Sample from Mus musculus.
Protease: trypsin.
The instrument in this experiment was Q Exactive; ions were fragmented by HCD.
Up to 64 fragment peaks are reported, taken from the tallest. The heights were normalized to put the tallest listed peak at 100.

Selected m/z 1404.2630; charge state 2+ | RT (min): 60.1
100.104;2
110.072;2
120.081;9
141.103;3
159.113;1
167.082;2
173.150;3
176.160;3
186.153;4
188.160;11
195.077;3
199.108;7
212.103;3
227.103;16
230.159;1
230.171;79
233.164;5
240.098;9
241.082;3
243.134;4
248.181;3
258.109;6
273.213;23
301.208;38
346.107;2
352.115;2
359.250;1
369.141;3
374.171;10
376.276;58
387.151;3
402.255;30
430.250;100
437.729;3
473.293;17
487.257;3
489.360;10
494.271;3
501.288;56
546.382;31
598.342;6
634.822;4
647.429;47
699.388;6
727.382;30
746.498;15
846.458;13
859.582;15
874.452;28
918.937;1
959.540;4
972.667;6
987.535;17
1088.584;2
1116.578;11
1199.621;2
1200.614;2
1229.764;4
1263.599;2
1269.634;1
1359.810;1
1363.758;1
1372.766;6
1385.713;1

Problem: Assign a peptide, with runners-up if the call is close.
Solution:
1. (+229.16)-AEAPEFIEM(+15.99)SVEQEILVTGIK(+229.16) (99%)

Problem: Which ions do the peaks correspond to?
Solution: 120.081 [Imm-F], 199.108 [int PE-CO], 227.103 [int PE], 230.171 [tag ion], 240.098 [int EQ-H2O], 243.134 [int IE], 258.109 [int EQ], 273.213 [a1+], 301.208 [b1+], 359.250 [y1-NH3+], 369.141 [int EQE-H2O], 374.171 [int PEF], 376.276 [y1+], 387.151 [int EQE], 402.255 [a2+], 430.250 [b2+], 473.293 [a3+], 487.257 [int PEFI], 489.360 [y2+], 501.288 [b3+], 546.382 [y3+], 598.342 [b4+], 647.429 [y4+], 699.388 [a5+], 727.382 [b5+], 746.498 [y5+], 846.458 [a6+], 859.582 [y6+], 874.452 [b6+], 959.540 [a7+], 972.667 [y7+], 987.535 [b7+], 1088.584 [a8+], 1116.578 [b8+], 1199.621 [b9-CH4SO+], 1229.764 [y9+], 1385.713 [b11-CH4SO+]

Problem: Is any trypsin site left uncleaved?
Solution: Zero.

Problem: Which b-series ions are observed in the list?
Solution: b1, b2, b3, b4, b5, b6, b7 and b8.

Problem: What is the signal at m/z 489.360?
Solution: The annotation at m/z 489.360 is y2+, which stands for the last 2 residues (IK), charge 1+.

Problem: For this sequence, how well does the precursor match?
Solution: Since the calculated m/z is 1404.2613, the error works out to +1.2 ppm.